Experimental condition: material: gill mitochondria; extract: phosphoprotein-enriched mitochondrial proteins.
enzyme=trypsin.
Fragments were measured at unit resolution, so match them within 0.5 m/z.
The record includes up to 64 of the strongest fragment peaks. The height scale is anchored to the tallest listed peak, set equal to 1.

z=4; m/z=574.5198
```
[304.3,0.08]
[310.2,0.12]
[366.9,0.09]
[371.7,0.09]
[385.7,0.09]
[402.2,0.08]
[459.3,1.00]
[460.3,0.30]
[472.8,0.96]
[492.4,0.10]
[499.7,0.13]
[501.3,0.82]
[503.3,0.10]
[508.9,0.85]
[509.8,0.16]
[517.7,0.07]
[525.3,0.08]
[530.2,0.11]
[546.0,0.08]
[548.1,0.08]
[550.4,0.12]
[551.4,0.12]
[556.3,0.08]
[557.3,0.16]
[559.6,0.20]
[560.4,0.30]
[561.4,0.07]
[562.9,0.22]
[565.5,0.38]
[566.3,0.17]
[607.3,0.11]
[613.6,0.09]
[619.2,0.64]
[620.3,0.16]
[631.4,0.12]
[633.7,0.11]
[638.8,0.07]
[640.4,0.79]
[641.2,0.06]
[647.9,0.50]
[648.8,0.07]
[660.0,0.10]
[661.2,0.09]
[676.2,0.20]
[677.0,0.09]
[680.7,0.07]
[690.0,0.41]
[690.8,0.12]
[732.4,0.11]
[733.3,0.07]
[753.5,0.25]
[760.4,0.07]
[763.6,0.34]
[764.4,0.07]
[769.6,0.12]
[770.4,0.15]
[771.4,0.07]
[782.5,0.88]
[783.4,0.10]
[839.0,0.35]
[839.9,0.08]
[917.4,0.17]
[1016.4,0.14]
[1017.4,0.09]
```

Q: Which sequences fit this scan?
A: LHGDSPYFVMFGPDIC[Carbamidomethyl]GPGTK 0.99

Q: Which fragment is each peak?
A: y4 402.2; y5 459.3; y6 619.2; y6(2+) 310.2; y7 732.4; y7(2+) 366.9; y9(2+) 472.8; y10(2+) 501.3; y12(2+) 640.4; y13(2+) 690.0; y14(2+) 763.6; b6 607.3; b6(2+) 304.3; b7 770.4; b7(2+) 385.7; b8 917.4; b9 1016.4; b9(2+) 508.9; b11(2+) 647.9; b12(2+) 676.2; b14(2+) 782.5; b15(2+) 839.0; b11-H2O(2+) 638.8; y5 13C 460.3; y6 13C 620.3; y7 13C 733.3; b7 13C 771.4; b9 13C 1017.4

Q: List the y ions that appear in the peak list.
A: y4, y5, y6, y7, y9, y10, y12, y13 and y14.

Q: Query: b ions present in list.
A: b6, b7, b8, b9, b11, b12, b14 and b15.